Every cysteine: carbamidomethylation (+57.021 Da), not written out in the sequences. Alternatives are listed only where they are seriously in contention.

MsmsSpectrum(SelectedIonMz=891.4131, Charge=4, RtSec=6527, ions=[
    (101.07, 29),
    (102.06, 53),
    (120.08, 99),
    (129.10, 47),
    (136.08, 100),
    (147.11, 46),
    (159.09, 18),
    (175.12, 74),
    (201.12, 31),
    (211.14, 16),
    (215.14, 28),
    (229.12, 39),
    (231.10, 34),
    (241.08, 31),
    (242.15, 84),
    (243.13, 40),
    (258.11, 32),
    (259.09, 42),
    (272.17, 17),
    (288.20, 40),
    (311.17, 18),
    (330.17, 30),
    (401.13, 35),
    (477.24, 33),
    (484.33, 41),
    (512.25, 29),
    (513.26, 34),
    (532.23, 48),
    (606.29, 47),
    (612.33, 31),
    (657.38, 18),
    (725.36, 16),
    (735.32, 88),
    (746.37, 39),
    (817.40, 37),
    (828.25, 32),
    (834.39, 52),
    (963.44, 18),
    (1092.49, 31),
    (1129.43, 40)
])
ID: SDSEIIGYALDTLYNIISNEEEEEVEENSTR picked at isotope +1 (confidence 0.90)
Modifications: none
Molecular formula: C150H233N37O63
Calculated mass: 3560.6166 Da
Share of listed intensity explained: 38%
Bonds covered: 8 of 30
Source protein: General vesicular transport factor p115 (USO1, O60763)
Position in protein: 74-104
Residues whose order the peaks leave open: S1-I5, I6-E22, N28-T30
Fragment matches:
| m/z | ion |
|---|---|
| 102.06 | imm E |
| 136.08 | imm Y |
| 175.12 | y1 |
| 330.17 | internal SEI |
| 401.13 | b4-18 |
| 477.24 | y4 |
| 532.23 | b5 |
| 606.29 | y5 |
| 735.32 | y6 |
| 834.39 | y7 |
| 963.44 | y8 |
| 1092.49 | y9 |

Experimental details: Sample source (organism): Homo sapiens. Recorded for this sample: material: kidney tissue; method: LC-MS/MS, Q Exactive HF. Protease for the digest: trypsin. Fragmentation used: HCD.